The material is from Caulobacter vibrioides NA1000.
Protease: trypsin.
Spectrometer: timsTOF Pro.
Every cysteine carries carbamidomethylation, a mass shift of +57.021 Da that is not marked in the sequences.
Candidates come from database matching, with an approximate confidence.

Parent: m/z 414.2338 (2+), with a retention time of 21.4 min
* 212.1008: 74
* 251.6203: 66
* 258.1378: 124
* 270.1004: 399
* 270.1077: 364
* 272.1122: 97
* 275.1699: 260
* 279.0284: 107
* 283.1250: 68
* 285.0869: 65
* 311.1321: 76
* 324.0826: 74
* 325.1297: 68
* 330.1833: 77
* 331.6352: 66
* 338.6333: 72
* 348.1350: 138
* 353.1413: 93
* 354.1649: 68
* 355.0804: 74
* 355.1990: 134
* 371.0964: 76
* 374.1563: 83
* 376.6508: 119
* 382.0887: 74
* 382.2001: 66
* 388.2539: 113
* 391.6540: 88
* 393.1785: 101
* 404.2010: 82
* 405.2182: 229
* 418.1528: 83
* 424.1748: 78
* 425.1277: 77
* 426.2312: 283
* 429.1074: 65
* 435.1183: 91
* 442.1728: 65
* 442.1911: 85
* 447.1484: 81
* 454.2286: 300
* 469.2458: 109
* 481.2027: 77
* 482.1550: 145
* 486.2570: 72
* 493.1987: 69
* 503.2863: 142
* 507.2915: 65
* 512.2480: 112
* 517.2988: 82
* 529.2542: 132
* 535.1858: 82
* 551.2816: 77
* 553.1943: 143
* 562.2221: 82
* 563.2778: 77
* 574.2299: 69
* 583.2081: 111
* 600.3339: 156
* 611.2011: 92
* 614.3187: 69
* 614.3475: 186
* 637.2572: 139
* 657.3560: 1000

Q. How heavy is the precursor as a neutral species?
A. That works out to 826.453 Da: (m/z − 1.00728) × 2.

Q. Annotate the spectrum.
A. y3 +AGK = 275.1699, y4 +L = 388.2539, y5 +D = 503.2863, y6 +P = 600.3339, y7 +G = 657.3560, y5-NH3 = 486.2570, internal GPD = 270.1077, internal PDLAG = 454.2286

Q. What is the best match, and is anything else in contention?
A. {"AVGPDLAGK": 0.99}

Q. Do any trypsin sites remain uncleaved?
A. It has none.

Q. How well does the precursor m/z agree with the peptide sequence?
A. -2.2 ppm, based on a calculated m/z of 414.2347.

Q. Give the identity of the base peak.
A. m/z 657.3560: y7, the last 7 residues (GPDLAGK), charge 1+.